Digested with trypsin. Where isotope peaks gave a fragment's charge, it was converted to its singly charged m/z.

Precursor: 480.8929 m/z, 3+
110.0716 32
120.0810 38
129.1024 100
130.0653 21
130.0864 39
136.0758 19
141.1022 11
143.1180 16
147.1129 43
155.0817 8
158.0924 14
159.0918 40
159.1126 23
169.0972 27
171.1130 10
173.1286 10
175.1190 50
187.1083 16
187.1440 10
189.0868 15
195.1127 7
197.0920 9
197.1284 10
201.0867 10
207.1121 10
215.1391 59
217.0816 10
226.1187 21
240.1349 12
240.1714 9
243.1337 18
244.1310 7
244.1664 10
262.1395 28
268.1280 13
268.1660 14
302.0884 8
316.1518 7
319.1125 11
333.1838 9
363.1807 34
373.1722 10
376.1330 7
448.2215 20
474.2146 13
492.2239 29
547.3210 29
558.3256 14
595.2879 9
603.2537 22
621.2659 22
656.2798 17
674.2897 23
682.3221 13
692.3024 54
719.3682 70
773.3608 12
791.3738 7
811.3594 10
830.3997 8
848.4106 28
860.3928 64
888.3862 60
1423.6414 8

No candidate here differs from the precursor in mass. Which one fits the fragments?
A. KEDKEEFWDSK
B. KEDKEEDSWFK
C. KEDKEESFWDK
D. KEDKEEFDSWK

C, that is, KEDKEESFWDK. Looking at matched b and y ions, we get 5 for A, 4 for B, 7 for C and 5 for D.

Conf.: very high, 99%
Labelled peaks:
Imm-F 120.0810
y1-H2O 129.1024
y1-NH3 130.0864
y1 147.1129
Imm-W 159.0918
b2-H2O 240.1349
y2-H2O 244.1310
y2 262.1395
b3 373.1722
y3 448.2215
y4 595.2879
y5 682.3221
y6 811.3594